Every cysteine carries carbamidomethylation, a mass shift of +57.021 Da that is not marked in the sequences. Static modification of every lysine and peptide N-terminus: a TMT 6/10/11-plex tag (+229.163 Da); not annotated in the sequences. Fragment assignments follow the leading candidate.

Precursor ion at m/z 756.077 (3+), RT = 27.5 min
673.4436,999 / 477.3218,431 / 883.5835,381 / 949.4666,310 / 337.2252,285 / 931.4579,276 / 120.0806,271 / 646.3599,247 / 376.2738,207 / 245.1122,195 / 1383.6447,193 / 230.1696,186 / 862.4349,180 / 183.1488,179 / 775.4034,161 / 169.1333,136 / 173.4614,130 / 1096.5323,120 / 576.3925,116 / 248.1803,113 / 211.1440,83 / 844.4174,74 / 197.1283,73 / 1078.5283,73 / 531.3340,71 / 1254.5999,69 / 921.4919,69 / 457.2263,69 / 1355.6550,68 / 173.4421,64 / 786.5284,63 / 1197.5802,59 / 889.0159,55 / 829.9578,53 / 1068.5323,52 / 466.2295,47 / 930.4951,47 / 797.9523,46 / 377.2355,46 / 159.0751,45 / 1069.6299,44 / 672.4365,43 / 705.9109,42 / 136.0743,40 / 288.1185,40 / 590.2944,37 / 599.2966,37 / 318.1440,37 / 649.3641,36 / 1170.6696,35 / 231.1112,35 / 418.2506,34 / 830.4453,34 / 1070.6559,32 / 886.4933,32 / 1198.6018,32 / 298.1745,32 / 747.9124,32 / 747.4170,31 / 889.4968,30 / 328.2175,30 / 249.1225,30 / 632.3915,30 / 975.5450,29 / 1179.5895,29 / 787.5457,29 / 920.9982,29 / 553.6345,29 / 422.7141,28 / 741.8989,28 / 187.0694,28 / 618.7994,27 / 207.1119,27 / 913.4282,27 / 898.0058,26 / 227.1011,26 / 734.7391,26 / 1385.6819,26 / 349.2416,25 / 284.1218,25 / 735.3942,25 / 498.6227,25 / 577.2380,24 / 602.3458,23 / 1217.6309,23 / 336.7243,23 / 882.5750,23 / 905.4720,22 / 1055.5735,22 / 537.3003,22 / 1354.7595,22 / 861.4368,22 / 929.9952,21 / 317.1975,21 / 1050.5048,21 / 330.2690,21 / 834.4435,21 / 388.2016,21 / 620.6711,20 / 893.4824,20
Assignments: y4 at 673.4436, y2 at 477.3218, y6 at 883.5835, b7 at 949.4666, y4^2+ at 337.2252, b7-H2O at 931.4579, F immonium at 120.0806, b4 at 646.3599, y1 at 376.2738, b11 at 1383.6447, tag ion at 230.1696, b6 at 862.4349, PL-CO internal at 183.1488, b5 at 775.4034, PV-CO internal at 169.1333, b8 at 1096.5323, y3 at 576.3925, PL internal at 211.1440, b6-H2O at 844.4174, PV internal at 197.1283, b8-H2O at 1078.5283, b3 at 531.3340, b10 at 1254.5999, a11 at 1355.6550, y5 at 786.5284, b9 at 1197.5802, a8 at 1068.5323, TG internal at 159.0751, TGE internal at 288.1185, FT-H2O internal at 231.1112, b2 at 418.2506, PVT internal at 298.1745, y4-H2O^2+ at 328.2175, FT internal at 249.1225, GE internal at 187.0694, EP internal at 227.1011, GEP internal at 284.1218, b1 at 317.1975, a6 at 834.4435
Best candidate: STIDESSFTGEPLPVTK (prob. 99%)
PTMs: only the fixed ones; Bonds covered: 16 of 16; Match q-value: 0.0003; Observed mass: 2265.209 Da; Order taken from the database: none

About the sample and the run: The sample is from Arabidopsis thaliana. Protease for the digest: trypsin. The peptide ions were fragmented by HCD; the mass spectrometer was Q Exactive.